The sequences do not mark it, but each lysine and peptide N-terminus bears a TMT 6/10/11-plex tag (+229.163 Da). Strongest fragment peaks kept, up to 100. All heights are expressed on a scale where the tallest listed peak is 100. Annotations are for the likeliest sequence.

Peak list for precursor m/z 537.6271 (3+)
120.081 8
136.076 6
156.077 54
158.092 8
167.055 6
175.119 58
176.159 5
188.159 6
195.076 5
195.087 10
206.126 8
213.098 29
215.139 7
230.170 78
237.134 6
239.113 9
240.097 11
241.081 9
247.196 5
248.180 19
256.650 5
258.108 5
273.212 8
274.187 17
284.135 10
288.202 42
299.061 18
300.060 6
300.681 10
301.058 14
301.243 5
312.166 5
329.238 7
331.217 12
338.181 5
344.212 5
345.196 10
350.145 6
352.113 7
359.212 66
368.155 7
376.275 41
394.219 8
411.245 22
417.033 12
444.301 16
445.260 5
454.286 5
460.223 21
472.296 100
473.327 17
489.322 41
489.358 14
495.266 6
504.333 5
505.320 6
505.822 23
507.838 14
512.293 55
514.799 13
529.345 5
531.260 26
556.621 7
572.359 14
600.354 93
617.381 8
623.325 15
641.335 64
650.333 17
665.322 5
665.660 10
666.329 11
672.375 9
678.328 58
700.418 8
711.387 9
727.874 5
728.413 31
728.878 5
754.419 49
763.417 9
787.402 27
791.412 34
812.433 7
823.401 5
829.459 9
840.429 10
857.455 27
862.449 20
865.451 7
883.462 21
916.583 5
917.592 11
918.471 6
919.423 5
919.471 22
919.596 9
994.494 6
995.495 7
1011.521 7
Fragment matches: 175.119 is y1, 274.187 is y2, 411.245 is y3, 206.126 is y3^2+, 512.293 is y4, 256.650 is y4^2+, 641.335 is y5, 754.419 is y6, 883.462 is y7, 1011.521 is y8, 359.212 is b1, 472.296 is b2, 600.354 is b3, 728.413 is b4, 857.455 is b5, 158.092 is y1-NH3, 394.219 is y3-NH3, 495.266 is y4-NH3, 623.325 is y5-H2O, 312.166 is y5-H2O^2+, 865.451 is y7-H2O, 994.494 is y8-NH3, 454.286 is b2-H2O, 711.387 is b4-NH3, 840.429 is b5-NH3, 331.217 is a1, 444.301 is a2, 572.359 is a3, 700.418 is a4, 829.459 is a5, 237.134 is HV internal, 239.113 is TH internal, 240.097 is QE-H2O internal, 258.108 is QE internal, 338.181 is THV internal, 350.145 is ETH-H2O internal, 368.155 is ETH internal, 230.170 is tag ion
Candidates, best first:
1. ELQQELETHVR (prob. 99%)
Modifications: only the fixed ones
Molecular formula: C66[13C]4H116N19[15N]O23
Calculated monoisotopic mass: 1609.8627 Da
Backbone bonds with an ion: 10 of 10

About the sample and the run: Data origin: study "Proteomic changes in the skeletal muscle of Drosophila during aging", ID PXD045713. The sample was sourced from Drosophila melanogaster. The sample: run type: fraction series; strain: w1118; material: thorax (skeletal muscle), male; mixed conditions: age 1 week and 8 weeks; fraction: 1. Digestion protease: trypsin. Recorded with HCD fragmentation (instrument: Orbitrap Fusion).